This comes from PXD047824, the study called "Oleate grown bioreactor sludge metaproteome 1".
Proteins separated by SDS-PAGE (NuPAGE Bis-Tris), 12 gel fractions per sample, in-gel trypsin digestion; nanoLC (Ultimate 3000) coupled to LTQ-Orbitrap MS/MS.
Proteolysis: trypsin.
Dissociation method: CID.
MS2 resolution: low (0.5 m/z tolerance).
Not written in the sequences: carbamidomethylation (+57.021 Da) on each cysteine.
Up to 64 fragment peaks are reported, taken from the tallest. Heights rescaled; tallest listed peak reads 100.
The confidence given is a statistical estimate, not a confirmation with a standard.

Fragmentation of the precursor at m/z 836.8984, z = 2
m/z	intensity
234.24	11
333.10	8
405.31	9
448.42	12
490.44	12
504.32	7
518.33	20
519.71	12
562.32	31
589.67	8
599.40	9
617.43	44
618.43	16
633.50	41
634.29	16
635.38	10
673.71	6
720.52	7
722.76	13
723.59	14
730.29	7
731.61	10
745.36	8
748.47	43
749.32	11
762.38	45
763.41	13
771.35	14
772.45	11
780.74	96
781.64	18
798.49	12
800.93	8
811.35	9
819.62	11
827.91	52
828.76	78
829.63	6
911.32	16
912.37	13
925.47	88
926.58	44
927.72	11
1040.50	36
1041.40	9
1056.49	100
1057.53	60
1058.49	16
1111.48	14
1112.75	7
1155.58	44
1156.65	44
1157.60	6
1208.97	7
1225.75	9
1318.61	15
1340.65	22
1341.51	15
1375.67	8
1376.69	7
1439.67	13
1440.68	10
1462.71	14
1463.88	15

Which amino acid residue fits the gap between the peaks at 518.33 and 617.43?
For a gap of 99.10, the match is valine (V), with residue mass 99.07.

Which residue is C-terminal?
That is lysine (K).

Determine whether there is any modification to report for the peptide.
No, none to report.

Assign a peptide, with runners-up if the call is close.
* LPSGYVMYEANDVSK [0.99]

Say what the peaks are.
- y2, 234.24
- y3, 333.10
- y4, 448.42
- b5, 518.33
- y5, 562.32
- b6-H2O, 599.40
- b6, 617.43
- b6 M+1, 618.43
- y6, 633.50
- b7-H2O, 730.29
- y7-NH3, 745.36
- b7, 748.47
- b7 M+1, 749.32
- y7, 762.38
- y7 M+1, 763.41
- y14-H2O²⁺, 771.35
- y14²⁺, 780.74
- prec-H2O²⁺, 827.91
- prec-NH3²⁺, 828.76
- y8, 925.47
- y8 M+1, 926.58
- b9, 1040.50
- b9 M+1, 1041.40
- y9, 1056.49
- y9 M+1, 1057.53
- b10, 1111.48
- y10, 1155.58
- y11, 1318.61
- b12, 1340.65
- b12 M+1, 1341.51
- y12, 1375.67
- y12 M+1, 1376.69
- b13, 1439.67
- b13 M+1, 1440.68
- y13, 1462.71
- y13 M+1, 1463.88

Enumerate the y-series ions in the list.
y2, y3, y4, y5, y6, y7, y8, y9, y10, y11, y12, y13 and y14.

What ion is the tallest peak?
Assignment for m/z 1056.49: y9, i.e. the last 9 residues (MYEANDVSK), charge 1+.

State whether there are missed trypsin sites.
Missed sites: 0.